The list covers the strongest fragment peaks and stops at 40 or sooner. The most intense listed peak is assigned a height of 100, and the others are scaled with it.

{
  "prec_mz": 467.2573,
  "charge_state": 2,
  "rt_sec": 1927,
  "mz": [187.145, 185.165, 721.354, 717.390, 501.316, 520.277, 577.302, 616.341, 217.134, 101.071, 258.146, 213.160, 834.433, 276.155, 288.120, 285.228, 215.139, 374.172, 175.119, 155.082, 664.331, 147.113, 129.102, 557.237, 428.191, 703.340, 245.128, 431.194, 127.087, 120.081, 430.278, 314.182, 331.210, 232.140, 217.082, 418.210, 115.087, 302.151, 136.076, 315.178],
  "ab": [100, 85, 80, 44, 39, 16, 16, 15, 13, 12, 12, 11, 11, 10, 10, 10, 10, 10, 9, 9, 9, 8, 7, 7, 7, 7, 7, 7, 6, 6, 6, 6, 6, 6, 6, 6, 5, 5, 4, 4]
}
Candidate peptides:
1. VIGSGPFEK, probability 99%
PTMs: none
Molecular formula: C43H68N10O13
Monoisotopic mass: 932.4967 Da
Explained intensity: 52%
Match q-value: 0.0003
Observed mass: 932.500 Da
Order not shown by the fragments: P6-F7
Fragment annotation: 185.165 a2, 721.354 y7, 520.277 y4, 577.302 y5, 217.134 PF-CO internal, 258.146 y2-H2O, 213.160 b2, 834.433 y8, 276.155 y2, 374.172 PFE internal, 155.082 GP internal, 664.331 y6, 147.113 y1, 129.102 y1-H2O, 703.340 y7-H2O, 245.128 PF internal, 431.194 GPFE internal, 127.087 GP-CO internal, 120.081 imm(F), 302.151 GPF internal
Likely also present: TLTDAVVGR (2+), giving 175.119 y1, 215.139 b2, 232.140 y2, 331.210 y3, 430.278 y4, 501.316 y5, 616.341 y6, 717.390 y7

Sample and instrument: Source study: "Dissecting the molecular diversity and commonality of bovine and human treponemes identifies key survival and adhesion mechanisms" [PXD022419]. Recorded for this sample: organism: Treponema pedis; material: cell pellet. For digestion, trypsin was used. These spectra were measured on Q Exactive.